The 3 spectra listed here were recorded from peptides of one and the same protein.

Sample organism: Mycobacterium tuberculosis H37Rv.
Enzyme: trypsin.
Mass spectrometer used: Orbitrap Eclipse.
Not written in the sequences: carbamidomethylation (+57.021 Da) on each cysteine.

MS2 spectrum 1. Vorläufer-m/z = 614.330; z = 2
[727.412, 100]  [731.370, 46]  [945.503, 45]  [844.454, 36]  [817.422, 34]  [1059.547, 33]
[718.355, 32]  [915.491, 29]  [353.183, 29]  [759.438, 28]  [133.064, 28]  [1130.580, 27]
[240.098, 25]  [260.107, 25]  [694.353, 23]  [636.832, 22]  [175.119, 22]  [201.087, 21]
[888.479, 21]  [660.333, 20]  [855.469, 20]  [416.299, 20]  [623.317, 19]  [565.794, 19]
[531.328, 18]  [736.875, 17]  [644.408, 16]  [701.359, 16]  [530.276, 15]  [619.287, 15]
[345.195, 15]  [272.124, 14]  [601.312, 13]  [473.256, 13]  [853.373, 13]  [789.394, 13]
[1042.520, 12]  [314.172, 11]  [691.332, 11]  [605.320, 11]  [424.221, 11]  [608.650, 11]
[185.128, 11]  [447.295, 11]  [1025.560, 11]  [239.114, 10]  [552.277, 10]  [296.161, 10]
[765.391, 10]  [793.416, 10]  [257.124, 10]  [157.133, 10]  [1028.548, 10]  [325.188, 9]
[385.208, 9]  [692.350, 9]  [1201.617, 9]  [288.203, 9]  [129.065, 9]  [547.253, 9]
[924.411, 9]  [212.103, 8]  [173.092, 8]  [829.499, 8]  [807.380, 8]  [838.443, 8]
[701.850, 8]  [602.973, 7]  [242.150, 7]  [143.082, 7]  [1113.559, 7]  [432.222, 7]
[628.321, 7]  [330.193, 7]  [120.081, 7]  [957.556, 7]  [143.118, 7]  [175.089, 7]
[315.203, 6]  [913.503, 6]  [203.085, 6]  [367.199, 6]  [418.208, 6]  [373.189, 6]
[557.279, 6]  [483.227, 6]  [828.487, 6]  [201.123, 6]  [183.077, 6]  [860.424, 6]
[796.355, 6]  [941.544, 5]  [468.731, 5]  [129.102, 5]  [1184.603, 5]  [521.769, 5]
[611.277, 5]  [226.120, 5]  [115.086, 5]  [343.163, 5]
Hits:
- MAGLQPLVEGGR (confidence 0.99)
Annotation: 175.089: a2, 175.119: y1, 203.085: b2, 260.107: b3, 345.195: a4, 373.189: b4, 418.208: y4, 605.320: precursor-H2O^2+, 694.353: b7-NH3, 727.412: y7, 793.416: b8-NH3, 838.443: y8-NH3, 855.469: y8, 1025.560: y10
Probable second peptide in the scan: QQLAEAAANGEDIDKLR/3 at m/z 614.65, with 257.124: b2, 288.203: y2, 416.299: y3, 531.328: y4, 644.408: y5, 759.438: y6, 888.479: y7, 945.503: y8, 1059.547: y9, 1130.580: y10, 1201.617: y11

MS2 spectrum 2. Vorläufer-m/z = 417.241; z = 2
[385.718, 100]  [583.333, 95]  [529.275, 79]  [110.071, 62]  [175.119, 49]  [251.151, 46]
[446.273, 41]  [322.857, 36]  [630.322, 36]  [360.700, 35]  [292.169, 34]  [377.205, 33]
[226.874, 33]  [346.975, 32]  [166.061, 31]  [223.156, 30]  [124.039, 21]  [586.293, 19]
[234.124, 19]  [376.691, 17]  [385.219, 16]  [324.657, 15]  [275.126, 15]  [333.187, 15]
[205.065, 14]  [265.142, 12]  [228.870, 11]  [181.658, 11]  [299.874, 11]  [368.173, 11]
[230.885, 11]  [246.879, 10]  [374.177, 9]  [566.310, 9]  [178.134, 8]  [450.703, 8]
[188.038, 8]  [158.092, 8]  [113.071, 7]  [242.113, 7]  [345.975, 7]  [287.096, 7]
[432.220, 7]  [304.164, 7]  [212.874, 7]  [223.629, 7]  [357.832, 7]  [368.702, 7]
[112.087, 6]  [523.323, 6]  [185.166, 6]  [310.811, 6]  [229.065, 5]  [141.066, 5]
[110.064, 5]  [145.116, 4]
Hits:
- IHHISAR (confidence 0.99)
Annotation: 110.071: imm H, 112.087: imm R-NH3, 158.092: y1-NH3, 175.119: y1, 223.156: a2, 251.151: b2, 292.169: y5^2+, 333.187: y3, 360.700: y6^2+, 446.273: y4, 566.310: y5-NH3, 583.333: y5

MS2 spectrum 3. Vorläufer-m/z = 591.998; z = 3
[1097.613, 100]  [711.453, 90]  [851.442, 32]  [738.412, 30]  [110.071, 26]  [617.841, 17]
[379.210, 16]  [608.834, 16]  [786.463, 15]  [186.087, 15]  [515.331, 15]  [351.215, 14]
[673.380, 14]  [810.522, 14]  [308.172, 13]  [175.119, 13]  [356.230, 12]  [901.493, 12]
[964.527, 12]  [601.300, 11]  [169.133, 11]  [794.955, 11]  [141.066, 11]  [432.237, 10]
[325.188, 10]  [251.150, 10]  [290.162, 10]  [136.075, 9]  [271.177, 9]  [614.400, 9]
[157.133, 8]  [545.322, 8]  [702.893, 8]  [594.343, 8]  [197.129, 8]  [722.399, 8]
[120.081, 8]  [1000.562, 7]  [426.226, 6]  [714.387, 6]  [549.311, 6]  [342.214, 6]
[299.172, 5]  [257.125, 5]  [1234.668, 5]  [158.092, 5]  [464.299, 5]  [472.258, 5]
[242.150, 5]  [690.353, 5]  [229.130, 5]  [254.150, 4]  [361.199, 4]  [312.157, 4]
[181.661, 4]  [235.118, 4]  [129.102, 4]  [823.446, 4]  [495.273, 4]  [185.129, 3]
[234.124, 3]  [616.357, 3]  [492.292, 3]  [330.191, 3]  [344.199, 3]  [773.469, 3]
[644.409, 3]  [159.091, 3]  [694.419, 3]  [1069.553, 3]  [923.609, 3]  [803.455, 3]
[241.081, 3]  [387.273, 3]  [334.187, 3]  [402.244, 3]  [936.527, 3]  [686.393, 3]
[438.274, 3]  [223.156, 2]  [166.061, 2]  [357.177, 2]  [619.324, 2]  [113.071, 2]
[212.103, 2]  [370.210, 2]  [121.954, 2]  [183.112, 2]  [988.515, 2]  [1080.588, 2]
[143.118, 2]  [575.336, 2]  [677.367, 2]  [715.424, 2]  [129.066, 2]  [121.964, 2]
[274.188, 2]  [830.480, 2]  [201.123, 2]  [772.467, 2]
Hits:
- GGALAGIHPVDLGALAWR (confidence 0.99)
Annotation: 110.071: imm H, 129.066: int GA, 157.133: int AL-CO, 158.092: a3, 159.091: imm W, 169.133: int PV-CO, 175.119: y1, 185.129: int AL, 186.087: b3, 197.129: int PV, 235.118: int HP, 242.150: int GAL, 271.177: a4, 299.172: b4, 308.172: int GIH, 312.157: int PVD, 334.187: int HPV, 342.214: a5, 357.177: int DLGA, 361.199: y2, 370.210: b5, 379.210: int AGIH, 432.237: y3, 545.322: y4, 549.311: y10^2+, 608.834: y11-H2O^2+, 616.357: y5, 617.841: y11^2+, 673.380: y6, 702.893: y13^2+, 738.412: y14^2+, 786.463: y7, 794.955: y15^2+, 830.480: y16^2+, 901.493: y8, 988.515: b11, 1000.562: y9, 1080.588: y10-NH3, 1097.613: y10, 1234.668: y11
Probable second peptide in the scan: IHPFVQEIVPVQLVR/3 at m/z 592.02, with 251.150: b2, 274.188: y2, 387.273: y3, 495.273: b4, 515.331: y4, 594.343: b5, 614.400: y5, 711.453: y6, 722.399: b6, 810.522: y7, 851.442: b7, 923.609: y8, 964.527: b8

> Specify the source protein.
Steroid 3-ketoacyl-CoA thiolase FadA6 (fadA6, I6XHJ3).

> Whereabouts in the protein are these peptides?
GGALAGIHPVDLGALAWR (39-56), MAGLQPLVEGGR (244-255), IHHISAR (290-296).

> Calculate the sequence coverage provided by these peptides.
Covered residues: 37/407 (9%).